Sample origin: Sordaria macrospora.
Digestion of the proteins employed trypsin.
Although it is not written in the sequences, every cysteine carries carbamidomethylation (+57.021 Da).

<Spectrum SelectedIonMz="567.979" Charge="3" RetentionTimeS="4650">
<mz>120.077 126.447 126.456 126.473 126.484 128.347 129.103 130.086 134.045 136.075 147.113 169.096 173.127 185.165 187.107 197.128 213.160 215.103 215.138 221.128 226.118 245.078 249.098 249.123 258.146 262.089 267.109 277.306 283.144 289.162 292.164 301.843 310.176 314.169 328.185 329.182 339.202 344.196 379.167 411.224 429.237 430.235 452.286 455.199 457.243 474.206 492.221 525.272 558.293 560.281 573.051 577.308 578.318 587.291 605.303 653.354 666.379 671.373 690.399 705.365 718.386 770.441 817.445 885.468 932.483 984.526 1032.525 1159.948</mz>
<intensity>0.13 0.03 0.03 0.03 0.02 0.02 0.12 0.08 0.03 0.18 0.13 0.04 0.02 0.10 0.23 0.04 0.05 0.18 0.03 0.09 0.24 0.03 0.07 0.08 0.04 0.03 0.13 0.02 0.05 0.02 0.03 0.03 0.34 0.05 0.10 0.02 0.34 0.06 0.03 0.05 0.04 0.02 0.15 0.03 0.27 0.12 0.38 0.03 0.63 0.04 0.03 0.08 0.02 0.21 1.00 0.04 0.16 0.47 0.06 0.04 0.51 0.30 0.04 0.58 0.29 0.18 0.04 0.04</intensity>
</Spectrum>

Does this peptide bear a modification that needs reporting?
Nope.

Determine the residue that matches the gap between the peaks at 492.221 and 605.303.
The difference is 113.082, which corresponds to leucine or isoleucine (L/I), residue mass 113.084.

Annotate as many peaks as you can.
147.113 (y1) | 310.176 (y2) | 457.243 (y3) | 558.293 (y4) | 671.373 (y5) | 770.441 (y6) | 885.468 (y7) | 984.526 (y8) | 267.109 (b2) | 492.221 (b4) | 605.303 (b5) | 718.386 (b6) | 817.445 (b7) | 932.483 (b8) | 129.103 (y1-H2O) | 130.086 (y1-NH3) | 292.164 (y2-H2O) | 653.354 (y5-H2O) | 249.098 (b2-H2O) | 474.206 (b4-H2O) | 587.291 (b5-H2O) | 577.308 (a5) | 185.165 (LV-CO internal) | 187.107 (VD-CO internal) | 197.128 (LT-H2O internal) | 213.160 (LV internal) | 215.103 (VD internal) | 215.138 (LT internal) | 221.128 (TF-CO internal) | 226.118 (PQ internal) | 249.123 (TF internal) | 314.169 (VDV internal) | 328.185 (LVD internal) | 339.202 (PQI internal) | 452.286 (PQIL internal) | 525.272 (LTFY internal) | 666.379 (PQILVD internal) | 136.075 (imm Y)

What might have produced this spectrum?
EHPQILVDVLTFYK (very strong, 99%)

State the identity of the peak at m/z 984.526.
At m/z 984.526: y8, corresponding to the last 8 residues (VDVLTFYK), charge 1+.

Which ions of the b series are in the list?
b2, b4, b5, b6, b7 and b8.